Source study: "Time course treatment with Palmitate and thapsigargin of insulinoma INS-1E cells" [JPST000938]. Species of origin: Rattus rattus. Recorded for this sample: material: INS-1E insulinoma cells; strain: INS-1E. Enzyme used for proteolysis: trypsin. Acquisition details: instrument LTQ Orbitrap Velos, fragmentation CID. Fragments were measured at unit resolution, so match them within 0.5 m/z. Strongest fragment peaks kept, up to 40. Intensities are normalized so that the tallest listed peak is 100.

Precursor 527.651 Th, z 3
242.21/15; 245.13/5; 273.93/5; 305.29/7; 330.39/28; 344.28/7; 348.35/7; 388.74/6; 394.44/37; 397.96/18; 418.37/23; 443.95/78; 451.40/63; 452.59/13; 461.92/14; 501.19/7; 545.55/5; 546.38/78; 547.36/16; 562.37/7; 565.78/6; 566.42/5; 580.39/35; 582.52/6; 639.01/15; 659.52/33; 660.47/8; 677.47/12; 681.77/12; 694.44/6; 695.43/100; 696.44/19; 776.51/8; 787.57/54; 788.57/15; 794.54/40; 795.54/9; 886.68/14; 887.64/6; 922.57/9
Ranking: {"(itraq8)-LQIQVDEK(itraq8)": 0.99}
Monoisotopic mass: 1579.9395 Da | Bond coverage: 7 of 7 | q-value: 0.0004 | Neutral mass: 1579.931 Da
Fragment matches: y3+ at 695.43; b2+ at 546.38; b5++ at 443.95; y1+ at 451.40; b4+ at 787.57; y4+ at 794.54; b4++ at 394.44; y2+ at 580.39; b3+ at 659.52; b3++ at 330.39; b1+ at 418.37; y3+ 13C at 696.44; y4++ at 397.96; b2+ 13C at 547.36; b4+ 13C at 788.57; b5+ at 886.68; y5++ at 461.92; y1+ 13C at 452.59; y3-H2O+ at 677.47; y5+ at 922.57; y4+ 13C at 795.54; b3+ 13C at 660.47; y4-H2O+ at 776.51; y3++ at 348.35; y2-H2O+ at 562.37; y7++ at 582.52; b5+ 13C at 887.64